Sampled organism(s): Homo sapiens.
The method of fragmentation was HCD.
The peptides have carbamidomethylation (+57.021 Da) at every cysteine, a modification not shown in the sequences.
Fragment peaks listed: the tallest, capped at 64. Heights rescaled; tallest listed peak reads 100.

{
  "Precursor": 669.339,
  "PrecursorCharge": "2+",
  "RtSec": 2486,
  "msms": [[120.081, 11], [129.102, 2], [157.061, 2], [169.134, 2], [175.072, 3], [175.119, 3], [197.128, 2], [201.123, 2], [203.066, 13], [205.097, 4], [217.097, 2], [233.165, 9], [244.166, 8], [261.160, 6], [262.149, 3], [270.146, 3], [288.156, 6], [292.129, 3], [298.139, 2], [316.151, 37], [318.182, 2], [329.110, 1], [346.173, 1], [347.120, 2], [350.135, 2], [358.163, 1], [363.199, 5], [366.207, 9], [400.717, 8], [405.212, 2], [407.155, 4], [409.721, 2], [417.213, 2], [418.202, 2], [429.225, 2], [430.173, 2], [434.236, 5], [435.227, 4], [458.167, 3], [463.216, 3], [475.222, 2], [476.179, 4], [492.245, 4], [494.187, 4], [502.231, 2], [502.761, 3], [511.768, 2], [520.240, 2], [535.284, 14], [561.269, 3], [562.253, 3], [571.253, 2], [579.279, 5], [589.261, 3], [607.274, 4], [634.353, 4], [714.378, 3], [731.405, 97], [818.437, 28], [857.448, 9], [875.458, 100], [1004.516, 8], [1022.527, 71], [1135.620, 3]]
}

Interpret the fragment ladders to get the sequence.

The precursor's neutral mass is 1336.663 Da, given m/z 669.339 and charge 2+.

y ladder as read from the C-terminus, with water plus a proton (19.018) as the base:
y1 175.119: +156.101 = R
y2 262.149: +87.030 = S
y3 363.199: +101.050 = T
y4 434.236: +71.037 = A
y5 535.284: +101.048 = T
y6 634.353: +99.069 = V
y7 731.405: +97.052 = P
y8 818.437: +87.032 = S
y9 875.458: +57.021 = G
y10 1022.527: +147.069 = F
y11 1135.620: +113.093 = L/I
Delta mass, final y ion to intact peptide (MH+): 202.05 = a gap that may be D + S (this step gives no order)

The b-ion series, read from the N-terminus, with a start of 1.007 (one proton):
b2 203.066: +202.059 = a gap that may be A + M, or D + S (this step gives no order)
b3 316.151: +113.085 = L/I
b4 463.216: +147.065 = F
b5 520.240: +57.024 = G
b6 607.274: +87.034 = S

Sequence with mass gaps: <gap 202.059>LFGSPVTATSR. L is written for L/I.

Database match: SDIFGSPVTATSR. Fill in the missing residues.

202.059 = SD (calculated 202.059)
The peptide's calculated mass is 1336.662 Da.

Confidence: very strong
Annotation: 120.081 imm F, 169.134 internal PV-28, 175.072 a2, 175.119 y1, 197.128 internal PV, 201.123 internal VT, 203.066 b2, 205.097 internal FG, 233.165 internal IF-28, 261.160 internal IF, 262.149 y2, 288.156 a3, 292.129 internal FGS, 298.139 b3-18, 316.151 b3, 318.182 internal IFG, 346.173 y3-17, 363.199 y3, 366.207 y7^2, 400.717 y8-18^2, 405.212 internal IFGS, 409.721 y8^2, 417.213 y4-17, 429.225 y9-18^2, 434.236 y4, 435.227 a4, 463.216 b4, 492.245 a5, 502.231 b5-18, 502.761 y10-18^2, 511.768 y10^2, 520.240 b5, 535.284 y5, 579.279 a6, 589.261 b6-18, 607.274 b6, 634.353 y6, 714.378 y7-17, 731.405 y7, 818.437 y8, 857.448 y9-18, 875.458 y9, 1004.516 y10-18, 1022.527 y10, 1135.620 y11